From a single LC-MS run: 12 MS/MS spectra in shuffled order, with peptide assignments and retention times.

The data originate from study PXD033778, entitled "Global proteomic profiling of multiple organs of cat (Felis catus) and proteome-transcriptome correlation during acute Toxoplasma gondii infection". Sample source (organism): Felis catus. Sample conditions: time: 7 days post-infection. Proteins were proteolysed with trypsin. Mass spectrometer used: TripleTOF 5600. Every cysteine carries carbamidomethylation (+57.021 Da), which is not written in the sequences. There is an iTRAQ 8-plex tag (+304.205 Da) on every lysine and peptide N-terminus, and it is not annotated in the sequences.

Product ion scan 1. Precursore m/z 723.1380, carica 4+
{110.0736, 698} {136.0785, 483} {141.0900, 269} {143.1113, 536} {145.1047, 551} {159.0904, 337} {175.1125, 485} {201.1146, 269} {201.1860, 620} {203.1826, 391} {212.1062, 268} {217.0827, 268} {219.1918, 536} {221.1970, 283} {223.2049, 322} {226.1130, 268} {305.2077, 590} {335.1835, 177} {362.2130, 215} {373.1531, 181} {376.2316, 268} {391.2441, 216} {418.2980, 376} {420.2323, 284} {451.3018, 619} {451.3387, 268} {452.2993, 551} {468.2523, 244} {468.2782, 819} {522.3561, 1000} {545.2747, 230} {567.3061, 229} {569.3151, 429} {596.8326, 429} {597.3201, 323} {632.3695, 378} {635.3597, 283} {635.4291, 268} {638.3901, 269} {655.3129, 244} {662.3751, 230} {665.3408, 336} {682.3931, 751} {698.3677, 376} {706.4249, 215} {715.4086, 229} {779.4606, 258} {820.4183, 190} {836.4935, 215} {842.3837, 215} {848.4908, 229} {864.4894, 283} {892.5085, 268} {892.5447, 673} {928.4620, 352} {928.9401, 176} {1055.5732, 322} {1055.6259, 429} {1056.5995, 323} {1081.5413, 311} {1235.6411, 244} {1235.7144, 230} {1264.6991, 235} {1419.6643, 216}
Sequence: YTLPLYHAMMGGSEVAQTLAK
Confidence: confident, 99%
Peak identities: 110.0736: imm(H), 136.0785: imm(Y), 468.2782: b1, 522.3561: y2, 569.3151: b2, 596.8326: b7²⁺, 635.4291: y3, 779.4606: b4, 820.4183: b12²⁺, 892.5447: b5, 928.4620: b14²⁺, 1055.6259: b6
tR = 47.6 min

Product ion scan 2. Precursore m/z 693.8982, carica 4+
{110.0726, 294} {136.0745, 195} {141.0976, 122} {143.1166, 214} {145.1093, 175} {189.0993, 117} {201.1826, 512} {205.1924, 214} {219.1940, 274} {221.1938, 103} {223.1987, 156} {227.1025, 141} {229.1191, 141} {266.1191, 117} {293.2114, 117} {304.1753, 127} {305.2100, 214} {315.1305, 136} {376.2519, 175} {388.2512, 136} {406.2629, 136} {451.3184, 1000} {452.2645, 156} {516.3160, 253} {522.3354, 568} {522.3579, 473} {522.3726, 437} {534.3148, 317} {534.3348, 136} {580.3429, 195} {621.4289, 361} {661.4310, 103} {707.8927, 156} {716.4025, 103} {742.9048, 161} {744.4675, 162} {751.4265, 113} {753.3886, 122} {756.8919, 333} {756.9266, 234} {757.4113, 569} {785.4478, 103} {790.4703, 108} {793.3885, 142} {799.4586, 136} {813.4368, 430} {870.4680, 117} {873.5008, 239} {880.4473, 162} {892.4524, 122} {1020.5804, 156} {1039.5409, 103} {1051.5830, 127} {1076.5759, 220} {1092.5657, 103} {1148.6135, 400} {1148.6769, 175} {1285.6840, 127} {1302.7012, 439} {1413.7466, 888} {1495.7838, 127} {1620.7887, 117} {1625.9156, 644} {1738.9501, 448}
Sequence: TQPIEFGAHQVILVANEVAK
Confidence: confident, 99%
Peak identities: 110.0726: imm(H), 229.1191: int EV, 315.1305: int ANE, 406.2629: b1, 451.3184: y1, 516.3160: b2-H2O, 522.3579: y2, 534.3148: b2, 621.4289: y3, 744.4675: b4, 813.4368: b12²⁺, 873.5008: b5, 1020.5804: b6, 1076.5759: b17²⁺, 1148.6135: b8, 1285.6840: b9, 1413.7466: b10, 1495.7838: b11-NH3, 1625.9156: b12, 1738.9501: b13
tR = 45.6 min

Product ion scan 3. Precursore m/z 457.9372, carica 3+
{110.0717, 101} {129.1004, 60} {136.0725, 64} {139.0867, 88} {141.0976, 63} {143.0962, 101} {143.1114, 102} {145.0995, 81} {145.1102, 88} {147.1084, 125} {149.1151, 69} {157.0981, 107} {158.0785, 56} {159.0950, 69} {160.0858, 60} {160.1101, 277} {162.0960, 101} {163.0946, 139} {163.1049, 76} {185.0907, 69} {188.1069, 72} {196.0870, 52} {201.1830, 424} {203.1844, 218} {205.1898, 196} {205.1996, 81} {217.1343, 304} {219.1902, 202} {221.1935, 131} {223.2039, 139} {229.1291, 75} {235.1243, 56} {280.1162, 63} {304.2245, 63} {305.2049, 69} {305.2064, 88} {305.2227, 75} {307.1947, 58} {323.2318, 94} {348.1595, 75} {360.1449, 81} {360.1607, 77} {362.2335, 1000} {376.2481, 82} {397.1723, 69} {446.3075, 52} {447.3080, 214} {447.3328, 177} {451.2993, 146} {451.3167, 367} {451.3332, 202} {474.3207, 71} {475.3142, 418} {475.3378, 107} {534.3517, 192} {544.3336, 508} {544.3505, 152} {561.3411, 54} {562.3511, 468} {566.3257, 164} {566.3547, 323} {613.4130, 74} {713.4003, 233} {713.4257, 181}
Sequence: GLSPFDK
Confidence: confident, 98%
Peak identities: 362.2335: b1, 451.3167: y1, 475.3142: b2, 534.3517: a3, 544.3336: b3-H2O, 562.3511: b3, 566.3547: y2, 713.4257: y3
tR = 28.6 min

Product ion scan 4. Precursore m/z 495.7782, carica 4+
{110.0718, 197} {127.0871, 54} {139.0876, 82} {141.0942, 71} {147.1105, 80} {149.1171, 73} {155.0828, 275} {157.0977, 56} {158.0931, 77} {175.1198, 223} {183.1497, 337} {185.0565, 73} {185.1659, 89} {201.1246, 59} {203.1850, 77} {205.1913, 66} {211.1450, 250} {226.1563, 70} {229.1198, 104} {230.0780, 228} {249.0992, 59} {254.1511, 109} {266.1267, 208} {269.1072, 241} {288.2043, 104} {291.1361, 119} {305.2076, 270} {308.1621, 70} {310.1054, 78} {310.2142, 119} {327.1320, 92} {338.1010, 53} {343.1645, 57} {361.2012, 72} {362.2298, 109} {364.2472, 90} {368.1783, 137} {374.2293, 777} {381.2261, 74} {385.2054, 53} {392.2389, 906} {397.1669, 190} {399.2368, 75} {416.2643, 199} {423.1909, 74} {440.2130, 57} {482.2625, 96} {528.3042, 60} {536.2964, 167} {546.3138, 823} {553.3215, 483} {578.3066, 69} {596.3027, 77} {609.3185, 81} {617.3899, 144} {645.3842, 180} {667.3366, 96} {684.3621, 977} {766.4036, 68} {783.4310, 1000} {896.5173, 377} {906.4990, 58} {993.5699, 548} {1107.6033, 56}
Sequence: SPGVIDNPLVMHQLR
Confidence: confident, 99%
Peak identities: 110.0718: imm(H), 127.0871: int PG-CO, 155.0828: int PG, 157.0977: int GV, 158.0931: y1-NH3, 175.1198: y1, 183.1497: int PL-CO, 201.1246: int ID-CO, 211.1450: int PL, 229.1198: int ID, 230.0780: int DN, 254.1511: int PGV, 266.1267: int HQ, 269.1072: int MH, 288.2043: y2, 310.2142: int PLV, 327.1320: int DNP, 343.1645: int IDN, 364.2472: a1, 368.1783: int VMH, 392.2389: b1, 397.1669: int MHQ, 399.2368: y3-NH3, 416.2643: y3, 440.2130: int IDNP, 482.2625: int PGVID, 528.3042: b3-H2O, 536.2964: y4-NH3, 546.3138: b3, 553.3215: y4, 596.3027: int PGVIDN, 617.3899: a4, 645.3842: b4, 667.3366: y5-NH3, 684.3621: y5, 766.4036: y6-NH3, 783.4310: y6, 896.5173: y7, 993.5699: y8, 1107.6033: y9
tR = 35.2 min

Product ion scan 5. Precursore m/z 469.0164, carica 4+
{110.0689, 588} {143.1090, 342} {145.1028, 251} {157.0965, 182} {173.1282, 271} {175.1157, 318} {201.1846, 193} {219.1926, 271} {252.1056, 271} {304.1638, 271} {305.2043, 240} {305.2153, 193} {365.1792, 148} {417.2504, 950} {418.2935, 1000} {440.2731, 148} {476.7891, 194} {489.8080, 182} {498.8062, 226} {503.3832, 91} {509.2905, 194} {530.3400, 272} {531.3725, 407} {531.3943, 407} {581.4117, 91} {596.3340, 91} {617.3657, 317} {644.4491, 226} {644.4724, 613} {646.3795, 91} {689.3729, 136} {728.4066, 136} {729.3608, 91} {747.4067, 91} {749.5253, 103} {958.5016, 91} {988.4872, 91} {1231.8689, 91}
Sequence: IILHNTMESLLER
Confidence: confident, 99%
Peak identities: 110.0689: imm(H), 175.1157: y1, 304.1638: y2, 305.2153: intact tag, 417.2504: y3, 418.2935: b1, 489.8080: b6-H2O²⁺, 498.8062: b6²⁺, 503.3832: a2, 530.3400: y4, 531.3725: b2, 617.3657: y5, 644.4724: b3, 728.4066: y6-H2O
tR = 45.1 min

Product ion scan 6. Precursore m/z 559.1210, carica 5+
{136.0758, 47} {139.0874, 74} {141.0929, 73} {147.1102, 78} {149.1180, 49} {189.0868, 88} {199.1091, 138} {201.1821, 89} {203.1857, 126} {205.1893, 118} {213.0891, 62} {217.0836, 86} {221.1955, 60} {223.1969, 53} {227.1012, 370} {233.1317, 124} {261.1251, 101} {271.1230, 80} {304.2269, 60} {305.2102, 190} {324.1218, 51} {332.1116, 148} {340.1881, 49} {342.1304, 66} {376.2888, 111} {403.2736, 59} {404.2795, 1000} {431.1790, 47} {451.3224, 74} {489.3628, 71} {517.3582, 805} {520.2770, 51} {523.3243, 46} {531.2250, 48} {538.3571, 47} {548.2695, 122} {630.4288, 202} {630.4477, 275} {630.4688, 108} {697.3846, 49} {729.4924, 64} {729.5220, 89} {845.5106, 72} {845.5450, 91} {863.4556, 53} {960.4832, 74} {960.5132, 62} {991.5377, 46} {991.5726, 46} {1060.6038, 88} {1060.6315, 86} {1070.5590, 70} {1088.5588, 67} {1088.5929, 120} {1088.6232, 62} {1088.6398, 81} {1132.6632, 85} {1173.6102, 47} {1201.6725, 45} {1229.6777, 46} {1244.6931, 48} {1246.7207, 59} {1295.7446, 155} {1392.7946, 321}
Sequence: VLIVSEDPELPYMRPPLSK
Confidence: confident, 99%
Peak identities: 136.0758: imm(Y), 189.0868: int SE-CO, 199.1091: int PE-CO, 213.0891: int DP, 217.0836: int SE, 227.1012: int PE, 261.1251: int PY, 305.2102: intact tag, 324.1218: int EDP-H2O, 332.1116: int SED, 340.1881: int PEL, 342.1304: int EDP, 376.2888: a1, 404.2795: b1, 431.1790: int VSED, 451.3224: y1, 489.3628: a2, 517.3582: b2, 538.3571: y2, 630.4477: b3, 729.5220: b4, 845.5450: y5, 1060.6315: b7, 1132.6632: y7, 1295.7446: y8, 1392.7946: y9
tR = 44.9 min

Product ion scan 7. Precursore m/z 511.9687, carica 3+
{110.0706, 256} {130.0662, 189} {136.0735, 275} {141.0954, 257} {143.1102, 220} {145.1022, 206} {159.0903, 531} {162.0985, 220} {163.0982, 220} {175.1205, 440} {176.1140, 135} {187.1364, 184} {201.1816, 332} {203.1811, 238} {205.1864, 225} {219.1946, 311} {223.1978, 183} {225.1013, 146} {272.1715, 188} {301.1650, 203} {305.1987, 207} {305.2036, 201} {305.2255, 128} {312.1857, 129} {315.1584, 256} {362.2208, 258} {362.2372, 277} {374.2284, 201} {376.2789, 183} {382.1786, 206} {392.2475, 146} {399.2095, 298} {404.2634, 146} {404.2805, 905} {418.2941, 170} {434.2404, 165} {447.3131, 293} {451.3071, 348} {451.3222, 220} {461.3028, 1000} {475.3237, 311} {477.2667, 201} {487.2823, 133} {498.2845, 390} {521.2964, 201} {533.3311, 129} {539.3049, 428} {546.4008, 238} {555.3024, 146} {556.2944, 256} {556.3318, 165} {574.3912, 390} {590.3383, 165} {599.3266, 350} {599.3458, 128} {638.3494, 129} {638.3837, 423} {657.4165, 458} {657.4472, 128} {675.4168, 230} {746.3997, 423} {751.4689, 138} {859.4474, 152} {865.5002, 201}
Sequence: VGITLFTVSHR
Confidence: confident, 99%
Peak identities: 110.0706: imm(H), 175.1205: y1, 376.2789: a1, 382.1786: y3-NH3, 399.2095: y3, 404.2805: b1, 461.3028: b2, 498.2845: y4, 546.4008: a3, 574.3912: b3, 599.3266: y5, 657.4165: b4-H2O, 746.3997: y6
tR = 37.6 min

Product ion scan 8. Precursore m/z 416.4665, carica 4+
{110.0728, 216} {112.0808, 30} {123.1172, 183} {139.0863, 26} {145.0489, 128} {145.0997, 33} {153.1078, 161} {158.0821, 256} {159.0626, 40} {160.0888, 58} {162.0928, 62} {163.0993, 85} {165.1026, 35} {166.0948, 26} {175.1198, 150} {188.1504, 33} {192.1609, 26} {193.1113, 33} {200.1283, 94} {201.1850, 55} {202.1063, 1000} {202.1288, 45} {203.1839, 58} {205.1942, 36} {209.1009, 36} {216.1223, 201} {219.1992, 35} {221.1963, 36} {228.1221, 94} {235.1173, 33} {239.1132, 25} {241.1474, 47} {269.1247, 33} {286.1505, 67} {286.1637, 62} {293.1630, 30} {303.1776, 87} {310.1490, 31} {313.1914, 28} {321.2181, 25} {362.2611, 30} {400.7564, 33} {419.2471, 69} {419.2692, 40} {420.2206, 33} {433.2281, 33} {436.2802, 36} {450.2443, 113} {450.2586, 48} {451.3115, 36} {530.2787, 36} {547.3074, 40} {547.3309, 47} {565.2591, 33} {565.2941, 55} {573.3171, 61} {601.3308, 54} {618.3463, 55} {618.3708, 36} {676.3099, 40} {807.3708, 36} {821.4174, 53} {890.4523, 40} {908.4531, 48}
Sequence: NQAHTLEDFQR
Confidence: confident, 99%
Peak identities: 110.0728: imm(H), 175.1198: y1, 286.1505: y2-NH3, 303.1776: y2, 310.1490: int AHT, 420.2206: b5-NH3²⁺, 450.2443: y3, 530.2787: b2-NH3, 547.3074: b2, 601.3308: b3-NH3, 618.3463: b3, 676.3099: y5-H2O, 890.4523: y7-H2O, 908.4531: y7
tR = 21.5 min

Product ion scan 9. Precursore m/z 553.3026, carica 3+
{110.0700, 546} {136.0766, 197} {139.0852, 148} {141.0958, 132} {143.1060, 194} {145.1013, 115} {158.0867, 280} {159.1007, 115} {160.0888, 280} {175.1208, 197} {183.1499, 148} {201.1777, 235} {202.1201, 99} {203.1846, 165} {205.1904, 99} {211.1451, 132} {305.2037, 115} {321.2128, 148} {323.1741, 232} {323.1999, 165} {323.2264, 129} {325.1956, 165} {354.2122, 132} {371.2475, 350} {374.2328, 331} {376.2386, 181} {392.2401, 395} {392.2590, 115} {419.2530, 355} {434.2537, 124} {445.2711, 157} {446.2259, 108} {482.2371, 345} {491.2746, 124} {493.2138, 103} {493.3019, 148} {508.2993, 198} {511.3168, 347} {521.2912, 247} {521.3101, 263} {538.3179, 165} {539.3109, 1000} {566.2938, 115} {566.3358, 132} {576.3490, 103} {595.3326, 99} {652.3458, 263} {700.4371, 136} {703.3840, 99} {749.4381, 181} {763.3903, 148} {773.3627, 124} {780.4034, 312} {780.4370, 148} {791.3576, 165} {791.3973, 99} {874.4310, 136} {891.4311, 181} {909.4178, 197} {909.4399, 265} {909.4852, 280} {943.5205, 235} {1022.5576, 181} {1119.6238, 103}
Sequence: SFPIEQGSHPVR
Confidence: confident, 99%
Peak identities: 110.0700: imm(H), 175.1208: y1, 183.1499: int PI-CO, 211.1451: int PI, 354.2122: y3-NH3, 371.2475: y3, 392.2401: b1, 446.2259: y8-H2O²⁺, 491.2746: y4-NH3, 508.2993: y4, 511.3168: a2, 521.3101: b2-H2O, 539.3109: b2, 595.3326: y5, 652.3458: y6, 749.4381: b4, 763.3903: y7-NH3, 780.4034: y7, 891.4311: y8-H2O, 909.4399: y8, 1022.5576: y9
tR = 23.6 min

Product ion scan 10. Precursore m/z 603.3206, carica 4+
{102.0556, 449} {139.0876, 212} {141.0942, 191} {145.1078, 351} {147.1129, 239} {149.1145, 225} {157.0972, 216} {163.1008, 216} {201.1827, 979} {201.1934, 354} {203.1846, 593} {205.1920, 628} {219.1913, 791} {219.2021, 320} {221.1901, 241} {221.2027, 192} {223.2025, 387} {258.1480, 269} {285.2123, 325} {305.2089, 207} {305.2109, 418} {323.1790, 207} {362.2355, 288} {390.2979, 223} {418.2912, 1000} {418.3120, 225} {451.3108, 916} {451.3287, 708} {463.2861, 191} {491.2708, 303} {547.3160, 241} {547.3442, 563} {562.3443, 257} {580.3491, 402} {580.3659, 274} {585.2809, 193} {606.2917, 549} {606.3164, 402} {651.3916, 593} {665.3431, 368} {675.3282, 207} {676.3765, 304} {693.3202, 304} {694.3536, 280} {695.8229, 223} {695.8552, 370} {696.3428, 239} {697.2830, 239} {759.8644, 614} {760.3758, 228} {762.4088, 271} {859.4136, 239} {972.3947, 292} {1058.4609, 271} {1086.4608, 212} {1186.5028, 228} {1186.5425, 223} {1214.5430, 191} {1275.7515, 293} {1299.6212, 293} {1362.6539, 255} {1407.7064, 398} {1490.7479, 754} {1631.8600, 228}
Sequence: LEEEEDRGQQLQAEK
Confidence: confident, 99%
Peak identities: 102.0556: imm(E), 305.2109: intact tag, 390.2979: a1, 418.2912: b1, 451.3108: y1, 547.3442: b2, 562.3443: y2-H2O, 580.3659: y2, 651.3916: y3, 676.3765: b3, 695.8229: b9²⁺, 759.8644: b10²⁺, 762.4088: y4-NH3, 859.4136: y12-NH3²⁺
tR = 25.3 min

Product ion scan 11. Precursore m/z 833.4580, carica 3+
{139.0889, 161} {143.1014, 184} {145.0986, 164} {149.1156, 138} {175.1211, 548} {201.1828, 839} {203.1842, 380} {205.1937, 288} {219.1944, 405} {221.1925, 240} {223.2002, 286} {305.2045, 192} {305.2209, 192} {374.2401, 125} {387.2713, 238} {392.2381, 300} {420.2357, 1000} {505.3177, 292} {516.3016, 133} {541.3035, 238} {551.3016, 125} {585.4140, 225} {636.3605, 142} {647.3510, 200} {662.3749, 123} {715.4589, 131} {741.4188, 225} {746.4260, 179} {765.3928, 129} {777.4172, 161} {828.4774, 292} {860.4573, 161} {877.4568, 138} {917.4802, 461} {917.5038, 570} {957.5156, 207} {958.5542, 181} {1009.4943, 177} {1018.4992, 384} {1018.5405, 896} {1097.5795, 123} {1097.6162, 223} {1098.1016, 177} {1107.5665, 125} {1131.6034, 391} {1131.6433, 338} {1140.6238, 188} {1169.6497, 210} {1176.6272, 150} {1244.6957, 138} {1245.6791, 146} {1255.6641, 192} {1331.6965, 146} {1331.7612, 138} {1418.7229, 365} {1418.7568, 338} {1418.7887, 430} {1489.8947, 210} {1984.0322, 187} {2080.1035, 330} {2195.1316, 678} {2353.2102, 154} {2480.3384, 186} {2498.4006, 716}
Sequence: NNKDSSLLTGNVMELVR
Confidence: confident, 99%
Peak identities: 175.1211: y1, 387.2713: y3, 516.3016: y4, 647.3510: y5, 662.3749: int NKD, 746.4260: y6, 860.4573: y7, 917.4802: y8, 917.5038: b12-H2O²⁺, 1018.5405: y9, 1131.6034: y10, 1244.6957: y11, 1331.7612: y12, 1418.7568: y13, 2080.1035: y16
tR = 42.2 min

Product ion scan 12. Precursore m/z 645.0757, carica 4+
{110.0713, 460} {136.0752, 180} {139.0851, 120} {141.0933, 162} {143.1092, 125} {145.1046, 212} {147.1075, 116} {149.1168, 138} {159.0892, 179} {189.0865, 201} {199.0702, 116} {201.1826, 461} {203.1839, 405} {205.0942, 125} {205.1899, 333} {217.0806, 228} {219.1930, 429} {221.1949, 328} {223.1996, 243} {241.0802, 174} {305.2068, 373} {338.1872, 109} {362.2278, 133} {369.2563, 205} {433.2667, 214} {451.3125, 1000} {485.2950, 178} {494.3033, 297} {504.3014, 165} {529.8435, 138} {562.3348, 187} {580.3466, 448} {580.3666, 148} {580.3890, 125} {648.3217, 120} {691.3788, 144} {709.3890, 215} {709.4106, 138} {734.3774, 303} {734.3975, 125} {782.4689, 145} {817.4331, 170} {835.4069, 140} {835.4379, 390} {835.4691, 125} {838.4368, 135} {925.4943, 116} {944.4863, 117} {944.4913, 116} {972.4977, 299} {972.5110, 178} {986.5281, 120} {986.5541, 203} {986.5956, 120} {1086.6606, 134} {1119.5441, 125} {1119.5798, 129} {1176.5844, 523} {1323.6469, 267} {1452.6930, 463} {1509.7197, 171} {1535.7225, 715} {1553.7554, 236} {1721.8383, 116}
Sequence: QATETHFGFETVSEEEK
Confidence: confident, 99%
Peak identities: 110.0713: imm(H), 433.2667: b1, 451.3125: y1, 504.3014: b2, 562.3348: y2-H2O, 580.3666: y2, 691.3788: y3-H2O, 709.4106: y3, 734.3975: b4, 817.4331: b5-H2O, 835.4379: b5, 838.4368: y4, 925.4943: y5, 972.5110: b6, 1119.5798: b7, 1176.5844: b8, 1323.6469: b9, 1452.6930: b10, 1535.7225: b11-H2O, 1553.7554: b11, 1721.8383: b13-H2O
tR = 30.2 min